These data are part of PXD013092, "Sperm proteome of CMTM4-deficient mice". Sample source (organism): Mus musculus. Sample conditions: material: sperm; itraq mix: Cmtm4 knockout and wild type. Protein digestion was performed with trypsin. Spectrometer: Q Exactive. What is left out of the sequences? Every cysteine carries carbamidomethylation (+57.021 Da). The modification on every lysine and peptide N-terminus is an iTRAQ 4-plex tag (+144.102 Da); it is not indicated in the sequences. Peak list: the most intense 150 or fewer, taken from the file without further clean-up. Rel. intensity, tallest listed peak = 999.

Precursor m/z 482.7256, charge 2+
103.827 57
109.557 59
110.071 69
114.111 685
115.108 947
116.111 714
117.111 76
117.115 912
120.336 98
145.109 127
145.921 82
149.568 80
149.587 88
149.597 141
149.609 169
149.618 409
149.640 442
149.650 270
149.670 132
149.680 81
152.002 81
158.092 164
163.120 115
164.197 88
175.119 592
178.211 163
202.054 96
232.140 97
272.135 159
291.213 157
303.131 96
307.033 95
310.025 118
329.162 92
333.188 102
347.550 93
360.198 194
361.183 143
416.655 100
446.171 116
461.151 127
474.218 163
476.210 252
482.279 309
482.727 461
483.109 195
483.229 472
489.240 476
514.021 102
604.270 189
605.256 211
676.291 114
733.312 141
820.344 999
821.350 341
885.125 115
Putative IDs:
1. SEDEANR - confident, 99%
PTMs: only the fixed ones | Formula: C34[13C]3H61N12[15N]O17 | Intensity explained: 56% | Backbone bonds with an ion: 6 of 6 | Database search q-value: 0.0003 | Observed mass: 963.437 Da
Fragment annotation: reporter ion = 115.108; reporter ion = 117.115; reporter ion = 116.111; reporter ion = 114.111; y1 = 175.119; y4 = 489.240; parent++ isotope = 483.229; parent++ = 482.727; b3 = 476.210; b4 = 605.256; y3 = 360.198; y5 = 604.270; y1-NH3 = 158.092; parent-NH3++ = 474.218; y2-NH3 = 272.135; b2 = 361.183; y6 = 733.312; tag ion = 145.109; b5 = 676.291; a2 = 333.188; b1 = 232.140; reporter ion = 117.111